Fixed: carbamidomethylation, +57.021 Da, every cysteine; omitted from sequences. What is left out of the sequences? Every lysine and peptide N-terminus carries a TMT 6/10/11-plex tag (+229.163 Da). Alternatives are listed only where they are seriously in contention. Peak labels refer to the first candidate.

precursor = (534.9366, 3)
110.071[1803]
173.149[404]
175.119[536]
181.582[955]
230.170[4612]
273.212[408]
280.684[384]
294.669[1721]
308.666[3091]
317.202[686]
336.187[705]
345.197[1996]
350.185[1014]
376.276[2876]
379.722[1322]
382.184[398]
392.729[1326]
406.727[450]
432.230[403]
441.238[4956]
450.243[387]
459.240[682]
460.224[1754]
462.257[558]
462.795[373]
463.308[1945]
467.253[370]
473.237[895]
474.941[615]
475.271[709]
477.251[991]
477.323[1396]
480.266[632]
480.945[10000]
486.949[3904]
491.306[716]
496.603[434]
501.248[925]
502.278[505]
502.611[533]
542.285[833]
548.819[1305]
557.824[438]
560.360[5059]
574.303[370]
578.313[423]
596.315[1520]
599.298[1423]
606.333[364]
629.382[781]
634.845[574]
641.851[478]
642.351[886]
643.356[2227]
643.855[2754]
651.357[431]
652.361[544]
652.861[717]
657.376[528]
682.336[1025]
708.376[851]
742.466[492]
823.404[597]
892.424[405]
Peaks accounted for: 376.28 -> y1 +K, 463.31 -> y2 +S, 560.36 -> y3 +P, 280.68 -> y3++, 345.20 -> b1 +D, 460.22 -> b2 +D, 308.67 -> b3++ +R, 382.18 -> b4++ +M[Oxidation], 629.38 -> y4-H3PO4, 742.47 -> y5-H3PO4, 599.30 -> b3-NH3, 473.24 -> b6-H3PO4++, 317.20 -> a1, 432.23 -> a2, 502.28 -> precursor-H3PO4+++, 230.17 -> tag ion, 502.61 -> precursor-H3PO4+++ isotope
Peptide candidates:
* DDRM[Oxidation]IS[Phospho]PSK (0.99)
PTMs: oxidation on M4 and phosphorylation on S6; Molecular formula: C58[13C]8H114N15[15N]2O24PS; Calculated mass: 1601.7890 Da; Explained intensity: 33%; Bonds covered: 7 of 8; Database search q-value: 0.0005; Protein: Uncharacterized protein (PF3D7_0704300, A0A143ZVW7); Measured neutral mass: 1601.788 Da; Order taken from the database: I5-S6

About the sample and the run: The sample was obtained from Plasmodium falciparum 3D7. Conditions of this sample: strain: 3D7 DiCre PP7-HA:loxP; material: schizonts (saponin-lysed parasite pellet); medium: RPMI 1640 with Albumax II in human erythrocytes; extract: SMOAC phosphopeptide enrichment, basic reversed-phase fractionation; tmt channels: vehicle (DMSO) vs rapamycin-induced PP7 disruption, 5 each; fraction: fraction 4. The protease used was trypsin. MS2 spectra: HCD, acquired on Orbitrap Eclipse.